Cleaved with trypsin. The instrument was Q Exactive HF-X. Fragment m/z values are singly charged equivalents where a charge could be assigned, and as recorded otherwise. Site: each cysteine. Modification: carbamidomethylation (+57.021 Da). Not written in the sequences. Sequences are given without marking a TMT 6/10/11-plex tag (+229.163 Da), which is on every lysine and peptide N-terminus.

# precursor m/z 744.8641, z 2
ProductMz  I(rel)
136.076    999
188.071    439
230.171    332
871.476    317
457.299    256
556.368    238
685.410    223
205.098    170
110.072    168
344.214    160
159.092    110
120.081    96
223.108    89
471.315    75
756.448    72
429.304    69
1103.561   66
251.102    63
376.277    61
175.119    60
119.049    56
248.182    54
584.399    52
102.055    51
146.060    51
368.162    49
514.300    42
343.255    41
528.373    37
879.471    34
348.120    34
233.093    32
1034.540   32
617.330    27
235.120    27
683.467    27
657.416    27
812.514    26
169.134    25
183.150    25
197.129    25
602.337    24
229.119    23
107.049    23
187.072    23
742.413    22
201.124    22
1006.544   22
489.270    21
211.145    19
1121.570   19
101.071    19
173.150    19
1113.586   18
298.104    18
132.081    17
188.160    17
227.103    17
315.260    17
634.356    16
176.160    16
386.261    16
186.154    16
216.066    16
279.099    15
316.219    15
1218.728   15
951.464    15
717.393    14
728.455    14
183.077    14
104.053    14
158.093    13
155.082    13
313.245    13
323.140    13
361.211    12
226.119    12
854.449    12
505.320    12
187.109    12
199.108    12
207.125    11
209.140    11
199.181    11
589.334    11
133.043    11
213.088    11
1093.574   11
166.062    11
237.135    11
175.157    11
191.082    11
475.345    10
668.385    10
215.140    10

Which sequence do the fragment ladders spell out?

The precursor, m/z 744.8641 with charge state 2+, has neutral mass 1487.714 Da.

Reading from the N-terminal end, the b series starts at a proton (1.007):
b1 344.214: +343.207 = N with the terminal +229.16
b2 457.299: +113.085 = L/I
b3 556.368: +99.069 = V
b4 685.410: +129.042 = E
b5 756.448: +71.038 = A
b6 871.476: +115.028 = D
b7 1034.540: +163.064 = Y
b8 1121.570: +87.030 = S
What is left from the last b ion to MH+ less water: 349.14 = a gap that fits W + Y (order open)

That gives NLVEADYS<gap 349.14>; these steps do not settle the rest. I and L are not distinguished.

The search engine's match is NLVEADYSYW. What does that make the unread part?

349.14 Da is YW, whose residues add up to 349.143.
Total: 1487.714 Da calculated, 1487.714 Da from the precursor.

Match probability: 99%
Matched peaks: 136.076 Y immonium; 230.171 intact tag; 871.476 b6; 457.299 b2; 556.368 b3; 685.410 b4; 205.098 y1; 344.214 b1; 159.092 W immonium; 223.108 internal YS-CO; 756.448 b5; 429.304 a2; 1103.561 b8-H2O; 251.102 internal YS; 102.055 E immonium; 368.162 y2; 528.373 a3; 233.093 internal YS-H2O; 1034.540 b7; 657.416 a4; 229.119 internal VE; 187.072 internal AD; 201.124 internal VE-CO; 1006.544 a7; 1121.570 b8; 279.099 internal DY; 316.219 a1; 728.455 a5; 854.449 b6-NH3; 1093.574 a8; 668.385 b4-NH3